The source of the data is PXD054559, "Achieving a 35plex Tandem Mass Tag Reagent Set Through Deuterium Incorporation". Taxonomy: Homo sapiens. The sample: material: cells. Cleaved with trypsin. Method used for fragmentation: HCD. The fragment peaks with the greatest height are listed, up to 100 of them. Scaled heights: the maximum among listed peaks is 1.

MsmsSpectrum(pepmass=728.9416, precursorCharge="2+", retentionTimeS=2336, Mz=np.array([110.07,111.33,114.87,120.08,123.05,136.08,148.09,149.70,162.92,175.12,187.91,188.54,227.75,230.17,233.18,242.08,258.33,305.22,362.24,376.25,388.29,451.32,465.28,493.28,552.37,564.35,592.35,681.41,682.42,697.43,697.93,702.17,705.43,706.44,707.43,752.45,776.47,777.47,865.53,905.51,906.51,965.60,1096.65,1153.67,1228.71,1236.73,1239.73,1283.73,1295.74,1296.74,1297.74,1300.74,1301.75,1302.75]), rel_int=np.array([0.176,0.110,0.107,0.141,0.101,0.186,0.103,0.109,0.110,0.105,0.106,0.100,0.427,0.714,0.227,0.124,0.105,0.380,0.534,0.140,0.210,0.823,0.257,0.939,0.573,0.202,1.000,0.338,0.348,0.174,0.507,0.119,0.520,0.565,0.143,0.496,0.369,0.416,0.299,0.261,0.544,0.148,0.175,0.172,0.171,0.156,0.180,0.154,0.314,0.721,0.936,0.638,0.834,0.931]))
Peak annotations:
y1 +K(+304.21)	451.32
y2 +T	552.37
y3 +E	681.41
y4 +A	752.45
y5 +I	865.53
b1 +(+304.21)-G	362.24
b2 +M	493.28
b3 +V	592.35
b4 +I	705.43
b5 +A	776.47
b6 +E	905.51
a2	465.28
a3	564.35
tag ion	305.22
ID: (+304.21)-GMVIAETK(+304.21)
Estimated probability: 99%
Alternatives: none
Modified residues: a TMTpro tag on the N-terminus and a TMTpro tag on K8 | Elemental formula: C52[13C]14H115N11[15N]4O18S | Monoisotopic mass: 1455.8616 Da | Bond coverage: 7 of 7 | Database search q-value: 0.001 | Precursor neutral mass: 1455.869 Da | Residues the ladder does not order: none